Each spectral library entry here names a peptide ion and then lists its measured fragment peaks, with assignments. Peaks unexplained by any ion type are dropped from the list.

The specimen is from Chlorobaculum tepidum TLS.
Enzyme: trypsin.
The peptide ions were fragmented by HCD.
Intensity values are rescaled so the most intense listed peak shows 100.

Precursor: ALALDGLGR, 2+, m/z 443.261
185.128 68 b2
215.114 6 y2-NH3
232.141 4 y2
256.165 20 b3
286.139 4 internal LDG
345.224 11 y3
357.178 5 internal ALDG
385.219 3 y4-NH3
402.246 80 y4
500.246 5 y5-NH3
517.273 56 y5
630.356 47 y6
683.383 2 y7-H2O
701.393 100 y7
Est. probability: 99%